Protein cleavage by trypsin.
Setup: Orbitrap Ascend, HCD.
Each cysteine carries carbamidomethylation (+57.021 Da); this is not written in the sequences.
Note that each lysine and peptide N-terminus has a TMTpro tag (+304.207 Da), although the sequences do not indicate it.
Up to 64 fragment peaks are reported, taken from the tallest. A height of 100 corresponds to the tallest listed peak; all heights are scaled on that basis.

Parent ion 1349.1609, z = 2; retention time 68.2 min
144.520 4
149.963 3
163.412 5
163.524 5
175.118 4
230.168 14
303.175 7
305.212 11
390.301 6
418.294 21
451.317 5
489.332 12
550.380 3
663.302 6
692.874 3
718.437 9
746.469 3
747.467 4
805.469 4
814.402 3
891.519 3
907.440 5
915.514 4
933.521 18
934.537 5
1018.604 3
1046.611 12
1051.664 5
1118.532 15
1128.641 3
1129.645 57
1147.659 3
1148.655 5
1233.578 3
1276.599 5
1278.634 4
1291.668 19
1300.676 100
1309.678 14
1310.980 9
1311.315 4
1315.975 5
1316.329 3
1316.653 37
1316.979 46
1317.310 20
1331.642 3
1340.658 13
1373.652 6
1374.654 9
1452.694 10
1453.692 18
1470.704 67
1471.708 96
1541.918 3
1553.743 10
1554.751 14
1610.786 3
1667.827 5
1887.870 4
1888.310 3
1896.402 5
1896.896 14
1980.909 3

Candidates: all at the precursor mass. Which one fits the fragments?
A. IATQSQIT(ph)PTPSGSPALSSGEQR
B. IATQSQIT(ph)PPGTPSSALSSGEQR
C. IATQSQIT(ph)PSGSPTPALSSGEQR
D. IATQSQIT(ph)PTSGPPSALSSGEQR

IATQSQIT(ph)PPGTPSSALSSGEQR, labeled B.

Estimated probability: 99%
Annotated peaks: y1 175.118 | y2 303.175 | whole tag 305.212 | a1 390.301 | b1 418.294 | b2 489.332 | y6 663.302 | b4 718.437 | b5 805.469 | b6-H2O 915.514 | b6 933.521 | b7 1046.611 | y11 1118.532 | b8-H3PO4 1129.645 | y13 1276.599 | precursor-NH3²⁺ 1340.658 | y14 1373.652 | y14 13C 1374.654 | y15-H2O 1452.694 | y15-NH3 1453.692 | y15 1470.704 | y15 13C 1471.708 | y16-H3PO4 1553.743 | y16-H3PO4 13C 1554.751